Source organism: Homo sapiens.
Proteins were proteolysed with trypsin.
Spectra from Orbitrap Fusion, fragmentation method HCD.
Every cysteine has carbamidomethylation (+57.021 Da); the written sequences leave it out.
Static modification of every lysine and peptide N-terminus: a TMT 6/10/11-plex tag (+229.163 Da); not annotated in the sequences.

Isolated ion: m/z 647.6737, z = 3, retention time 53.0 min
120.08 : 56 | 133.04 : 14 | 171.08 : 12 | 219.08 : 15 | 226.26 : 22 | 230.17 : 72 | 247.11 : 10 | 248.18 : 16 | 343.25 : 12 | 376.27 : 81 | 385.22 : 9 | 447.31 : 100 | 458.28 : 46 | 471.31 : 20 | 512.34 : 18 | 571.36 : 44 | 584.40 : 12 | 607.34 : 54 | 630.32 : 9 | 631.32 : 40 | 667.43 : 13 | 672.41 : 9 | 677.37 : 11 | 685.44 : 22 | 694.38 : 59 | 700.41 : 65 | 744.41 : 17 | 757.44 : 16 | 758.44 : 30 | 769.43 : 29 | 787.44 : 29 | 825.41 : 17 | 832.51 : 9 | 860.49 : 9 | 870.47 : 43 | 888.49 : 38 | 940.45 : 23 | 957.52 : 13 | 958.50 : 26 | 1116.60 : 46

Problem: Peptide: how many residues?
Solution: Its length is 13 residues.

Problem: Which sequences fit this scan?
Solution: IDLESTIDMSCAK
Estimated confidence: 0.99

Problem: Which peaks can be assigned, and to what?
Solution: C(cam) immonium at 133.04 | int MS at 219.08 | whole tag at 230.17 | b1+ at 343.25 | y1+ at 376.27 | y2+ at 447.31 | b2+ at 458.28 | b3+ at 571.36 | y3+ at 607.34 | a4+ at 672.41 | y4+ at 694.38 | b4+ at 700.41 | b5-H2O+ at 769.43 | b5+ at 787.44 | y5+ at 825.41 | a6+ at 860.49 | b6-H2O+ at 870.47 | b6+ at 888.49 | y6+ at 940.45 | b8+ at 1116.60

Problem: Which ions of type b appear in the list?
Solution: b1, b2, b3, b4, b5, b6 and b8.